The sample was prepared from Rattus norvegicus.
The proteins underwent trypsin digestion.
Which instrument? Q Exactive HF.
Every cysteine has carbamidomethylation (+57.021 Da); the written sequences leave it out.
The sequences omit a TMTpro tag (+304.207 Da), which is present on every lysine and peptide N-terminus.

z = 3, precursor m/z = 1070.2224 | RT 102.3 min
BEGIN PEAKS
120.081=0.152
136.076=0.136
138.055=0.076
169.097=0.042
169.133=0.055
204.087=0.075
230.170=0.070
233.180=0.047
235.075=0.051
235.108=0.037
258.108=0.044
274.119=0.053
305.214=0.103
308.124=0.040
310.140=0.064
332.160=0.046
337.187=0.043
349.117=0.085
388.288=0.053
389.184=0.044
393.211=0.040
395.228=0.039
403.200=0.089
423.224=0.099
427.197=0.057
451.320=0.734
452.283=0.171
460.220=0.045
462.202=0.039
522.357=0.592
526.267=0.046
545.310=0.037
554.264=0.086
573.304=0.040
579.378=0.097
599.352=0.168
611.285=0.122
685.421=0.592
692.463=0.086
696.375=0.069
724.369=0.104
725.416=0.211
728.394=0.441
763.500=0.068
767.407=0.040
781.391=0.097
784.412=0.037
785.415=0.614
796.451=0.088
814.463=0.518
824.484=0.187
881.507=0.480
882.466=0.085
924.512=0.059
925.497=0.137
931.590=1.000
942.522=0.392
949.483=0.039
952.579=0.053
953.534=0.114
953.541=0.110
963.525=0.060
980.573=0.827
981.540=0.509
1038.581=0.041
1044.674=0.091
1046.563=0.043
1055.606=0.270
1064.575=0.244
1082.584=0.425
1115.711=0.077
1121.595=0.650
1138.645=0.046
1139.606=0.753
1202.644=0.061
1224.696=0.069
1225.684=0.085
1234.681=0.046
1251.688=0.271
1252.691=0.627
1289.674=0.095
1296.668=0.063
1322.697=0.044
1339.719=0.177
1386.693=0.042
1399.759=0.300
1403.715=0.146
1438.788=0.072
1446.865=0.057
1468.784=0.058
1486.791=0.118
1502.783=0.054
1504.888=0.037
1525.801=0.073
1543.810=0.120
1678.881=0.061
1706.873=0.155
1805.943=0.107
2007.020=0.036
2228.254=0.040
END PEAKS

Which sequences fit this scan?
{"FFEGPVTGIFSGYVNSM(+15.99)LQEYAK": "99%"}

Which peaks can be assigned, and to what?
451.320: y(1) | 522.357: y(2) | 685.421: y(3) | 814.463: y(4) | 942.522: y(5) | 1055.606: y(6) | 1202.644: y(7) | 1289.674: y(8) | 1403.715: y(9) | 1502.783: y(10) | 452.283: b(1) | 599.352: b(2) | 728.394: b(3) | 785.415: b(4) | 882.466: b(5) | 981.540: b(6) | 1082.584: b(7) | 1139.606: b(8) | 1252.691: b(9) | 1399.759: b(10) | 1486.791: b(11) | 1543.810: b(12) | 1706.873: b(13) | 1805.943: b(14) | 2007.020: b(16) | 796.451: y(4)-H2O | 924.512: y(5)-H2O | 925.497: y(5)-NH3 | 1038.581: y(6)-NH3 | 1138.645: y(7)-CH4SO | 1339.719: y(9)-CH4SO | 1386.693: y(9)-NH3 | 1438.788: y(10)-CH4SO | 767.407: b(4)-H2O | 963.525: b(6)-H2O | 1064.575: b(7)-H2O | 1121.595: b(8)-H2O | 1234.681: b(9)-H2O | 1468.784: b(11)-H2O | 1525.801: b(12)-H2O | 953.541: a(6) | 1224.696: a(9) | 1678.881: a(13) | 235.075: internal-SM(+15.99) | 235.108: internal-FS | 258.108: internal-QE | 308.124: internal-SGY | 349.117: internal-NSM(+15.99) | 389.184: internal-M(+15.99)LQ | 462.202: internal-NSM(+15.99)L | 120.081: Imm-F | 136.076: Imm-Y | 305.214: intact tag
Likely also present: SYAVVGVPPDIMGIGPAYAIPAALQK (3+, m/z 1069.61): 579.378: y(2) | 692.463: y(3) | 725.416: b(4) | 763.500: y(4) | 824.484: b(5) | 881.507: b(6) | 931.590: y(6) | 980.573: b(7) | 1044.674: y(7) | 1115.711: y(8) | 1446.865: y(11)